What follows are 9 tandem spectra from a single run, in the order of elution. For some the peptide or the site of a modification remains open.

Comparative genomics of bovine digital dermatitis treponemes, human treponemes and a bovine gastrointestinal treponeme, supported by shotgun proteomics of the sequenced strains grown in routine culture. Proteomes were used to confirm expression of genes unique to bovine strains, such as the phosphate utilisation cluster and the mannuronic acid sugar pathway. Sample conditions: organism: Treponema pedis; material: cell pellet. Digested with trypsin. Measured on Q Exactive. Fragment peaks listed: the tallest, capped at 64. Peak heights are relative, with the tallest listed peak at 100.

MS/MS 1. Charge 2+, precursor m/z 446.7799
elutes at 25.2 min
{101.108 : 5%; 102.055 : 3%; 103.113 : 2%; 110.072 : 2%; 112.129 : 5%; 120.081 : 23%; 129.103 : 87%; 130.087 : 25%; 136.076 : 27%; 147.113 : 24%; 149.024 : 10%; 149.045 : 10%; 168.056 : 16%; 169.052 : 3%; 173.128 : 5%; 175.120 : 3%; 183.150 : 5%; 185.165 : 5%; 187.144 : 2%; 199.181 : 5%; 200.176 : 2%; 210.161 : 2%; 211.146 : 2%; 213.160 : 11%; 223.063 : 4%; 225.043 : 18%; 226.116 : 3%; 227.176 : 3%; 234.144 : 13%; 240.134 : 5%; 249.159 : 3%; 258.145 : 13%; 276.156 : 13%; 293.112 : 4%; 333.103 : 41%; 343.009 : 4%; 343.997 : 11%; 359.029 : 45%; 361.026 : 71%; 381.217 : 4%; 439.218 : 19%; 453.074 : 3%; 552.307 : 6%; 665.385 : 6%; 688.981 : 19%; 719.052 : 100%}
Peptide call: KVIIYEK (0.90)
Assigned peaks:
a1 101.108
imm. E 102.055
y1-18 129.103
y1-17 130.087
imm. Y 136.076
y1 147.113
a2 200.176
b2-18 210.161
b2-17 211.146
y2-18 258.145
y2 276.156
y3 439.218
y4 552.307
y5 665.385

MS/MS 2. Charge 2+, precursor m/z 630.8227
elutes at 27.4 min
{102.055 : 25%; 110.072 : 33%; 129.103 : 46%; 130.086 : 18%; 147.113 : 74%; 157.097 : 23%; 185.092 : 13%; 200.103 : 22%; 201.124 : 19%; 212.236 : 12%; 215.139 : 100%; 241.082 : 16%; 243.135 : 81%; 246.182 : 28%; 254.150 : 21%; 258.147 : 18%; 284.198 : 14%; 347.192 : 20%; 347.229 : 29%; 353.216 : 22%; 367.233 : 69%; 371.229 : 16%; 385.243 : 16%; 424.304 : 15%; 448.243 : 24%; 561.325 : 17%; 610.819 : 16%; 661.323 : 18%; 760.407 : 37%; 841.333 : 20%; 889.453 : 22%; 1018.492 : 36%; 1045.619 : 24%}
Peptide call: IEEEAQLTAEK (0.98)
Assigned peaks:
imm. E 102.055
y1-18 129.103
y1-17 130.086
y1 147.113
internal AQ 200.103
a2 215.139
b2 243.135
y2-18 258.147
y3 347.192
y4 448.243
y5 561.325
y7 760.407
y8 889.453
y9 1018.492

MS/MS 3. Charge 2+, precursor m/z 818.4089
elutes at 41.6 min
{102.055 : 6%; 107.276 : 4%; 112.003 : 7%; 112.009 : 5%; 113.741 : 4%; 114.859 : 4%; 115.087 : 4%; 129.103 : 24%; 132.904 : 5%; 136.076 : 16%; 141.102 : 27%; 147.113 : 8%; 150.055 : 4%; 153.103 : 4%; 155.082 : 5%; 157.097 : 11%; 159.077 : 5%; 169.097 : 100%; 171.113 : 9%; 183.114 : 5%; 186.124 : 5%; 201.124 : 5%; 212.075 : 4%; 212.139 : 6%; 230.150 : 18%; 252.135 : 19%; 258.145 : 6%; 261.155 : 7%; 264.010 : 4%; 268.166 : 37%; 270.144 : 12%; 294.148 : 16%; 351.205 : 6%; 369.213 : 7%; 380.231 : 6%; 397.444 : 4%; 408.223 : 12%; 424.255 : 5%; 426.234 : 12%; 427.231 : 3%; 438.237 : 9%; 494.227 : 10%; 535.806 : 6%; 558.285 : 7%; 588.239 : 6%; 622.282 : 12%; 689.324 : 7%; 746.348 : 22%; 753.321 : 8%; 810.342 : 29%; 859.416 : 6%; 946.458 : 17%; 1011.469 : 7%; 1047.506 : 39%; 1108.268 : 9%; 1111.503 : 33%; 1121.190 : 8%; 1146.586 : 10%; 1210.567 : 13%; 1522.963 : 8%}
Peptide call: VGTPAVTSLGMGAAEM(+15.99)K (0.99)
Assigned peaks:
imm. E 102.055
a2 129.103
y1 147.113
b2 157.097
a3 230.150
internal TPA-18 252.135
b3 258.145
internal PAV 268.166
internal TPA 270.144
y2 294.148
internal TPAV 369.213
b5-18 408.223
b5 426.234
y4 494.227
y6-64 558.285
y6 622.282
y7-64 689.324
y8-64 746.348
y7 753.321
y8 810.342
y10-64 946.458
y11-64 1047.506
y11 1111.503
y12-64 1146.586
y12 1210.567

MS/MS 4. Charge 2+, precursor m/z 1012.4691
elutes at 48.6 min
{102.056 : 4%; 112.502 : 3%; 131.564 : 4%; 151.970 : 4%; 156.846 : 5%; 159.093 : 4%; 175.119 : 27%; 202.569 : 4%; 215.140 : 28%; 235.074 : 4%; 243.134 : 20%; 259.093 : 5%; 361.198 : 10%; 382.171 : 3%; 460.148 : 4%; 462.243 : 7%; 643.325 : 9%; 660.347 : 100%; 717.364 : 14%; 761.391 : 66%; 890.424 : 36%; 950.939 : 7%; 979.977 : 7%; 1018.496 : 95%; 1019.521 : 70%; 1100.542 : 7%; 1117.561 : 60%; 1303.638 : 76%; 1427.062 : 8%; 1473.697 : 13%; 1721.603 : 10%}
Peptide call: no confident match
A peptide near this m/z would explain some peaks: LEENSM(+15.99)WVQETPTTWR, 2+, precursor 1011.97. Ions: y1 175.119, b2 243.134, y2 361.198, y3 462.243, y5 660.347, y6 761.391, y8 1018.496, y9 1117.561, y10 1303.638

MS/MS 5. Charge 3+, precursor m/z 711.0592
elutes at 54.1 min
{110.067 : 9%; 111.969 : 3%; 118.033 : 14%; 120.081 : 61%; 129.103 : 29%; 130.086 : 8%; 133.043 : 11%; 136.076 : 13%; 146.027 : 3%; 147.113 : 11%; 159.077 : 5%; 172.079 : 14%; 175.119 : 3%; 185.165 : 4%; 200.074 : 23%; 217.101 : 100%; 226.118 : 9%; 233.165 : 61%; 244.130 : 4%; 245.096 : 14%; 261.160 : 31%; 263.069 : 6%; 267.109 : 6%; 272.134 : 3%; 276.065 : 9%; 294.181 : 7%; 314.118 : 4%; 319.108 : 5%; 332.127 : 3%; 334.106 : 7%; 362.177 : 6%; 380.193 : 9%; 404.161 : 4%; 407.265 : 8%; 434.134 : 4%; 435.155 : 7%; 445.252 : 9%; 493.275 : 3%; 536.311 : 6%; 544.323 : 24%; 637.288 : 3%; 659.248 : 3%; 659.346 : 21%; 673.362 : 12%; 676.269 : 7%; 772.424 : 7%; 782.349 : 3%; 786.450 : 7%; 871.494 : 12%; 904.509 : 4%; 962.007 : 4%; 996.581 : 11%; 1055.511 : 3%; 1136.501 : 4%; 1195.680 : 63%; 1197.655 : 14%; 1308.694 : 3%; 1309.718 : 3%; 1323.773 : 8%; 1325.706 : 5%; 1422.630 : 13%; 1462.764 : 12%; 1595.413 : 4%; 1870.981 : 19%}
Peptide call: FITADM(+15.99)IKPGAVVIDVGVNR (0.90)
Assigned peaks:
imm. F 120.081
y1 175.119
internal PGA 226.118
a2 233.165
b2 261.160
y2-17 272.134
internal ADM(+15.99) 334.106
internal TADM(+15.99) 435.155
y4 445.252
y5 544.323
y6 659.346
y7 772.424
y8 871.494
y12 1195.680
y13 1323.773

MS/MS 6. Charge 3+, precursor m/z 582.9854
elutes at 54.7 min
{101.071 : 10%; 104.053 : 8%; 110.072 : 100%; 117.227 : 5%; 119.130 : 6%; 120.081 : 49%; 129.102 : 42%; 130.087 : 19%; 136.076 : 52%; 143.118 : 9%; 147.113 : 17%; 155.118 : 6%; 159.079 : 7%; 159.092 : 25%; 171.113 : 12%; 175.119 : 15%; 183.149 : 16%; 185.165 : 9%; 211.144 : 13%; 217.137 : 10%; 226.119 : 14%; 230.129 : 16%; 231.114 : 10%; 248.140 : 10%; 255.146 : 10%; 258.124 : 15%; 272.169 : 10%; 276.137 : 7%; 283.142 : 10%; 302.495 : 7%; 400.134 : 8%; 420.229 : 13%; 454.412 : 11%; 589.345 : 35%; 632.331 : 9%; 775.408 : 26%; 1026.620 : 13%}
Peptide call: none found

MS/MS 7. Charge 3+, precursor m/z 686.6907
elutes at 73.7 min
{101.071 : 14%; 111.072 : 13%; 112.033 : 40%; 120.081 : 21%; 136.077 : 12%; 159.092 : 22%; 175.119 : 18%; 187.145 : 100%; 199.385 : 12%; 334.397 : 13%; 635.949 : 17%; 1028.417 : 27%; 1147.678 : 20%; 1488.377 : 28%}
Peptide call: no reliable match

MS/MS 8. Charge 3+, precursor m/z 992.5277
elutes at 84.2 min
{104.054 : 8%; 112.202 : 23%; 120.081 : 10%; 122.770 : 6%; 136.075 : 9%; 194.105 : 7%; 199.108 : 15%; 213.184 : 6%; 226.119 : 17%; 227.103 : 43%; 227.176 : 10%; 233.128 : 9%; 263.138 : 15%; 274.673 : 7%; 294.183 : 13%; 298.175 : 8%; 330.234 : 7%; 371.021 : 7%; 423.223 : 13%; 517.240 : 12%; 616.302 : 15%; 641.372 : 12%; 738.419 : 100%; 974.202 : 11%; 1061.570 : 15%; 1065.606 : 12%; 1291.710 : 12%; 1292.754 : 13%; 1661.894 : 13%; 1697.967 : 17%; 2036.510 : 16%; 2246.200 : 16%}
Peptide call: unassigned

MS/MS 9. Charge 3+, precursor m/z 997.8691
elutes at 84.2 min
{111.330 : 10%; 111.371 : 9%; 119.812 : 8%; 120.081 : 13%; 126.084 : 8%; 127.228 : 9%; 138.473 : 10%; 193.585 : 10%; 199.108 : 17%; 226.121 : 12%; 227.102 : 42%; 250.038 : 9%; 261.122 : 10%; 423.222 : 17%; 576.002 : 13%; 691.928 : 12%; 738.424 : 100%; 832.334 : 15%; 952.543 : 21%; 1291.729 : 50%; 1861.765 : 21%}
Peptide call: unknown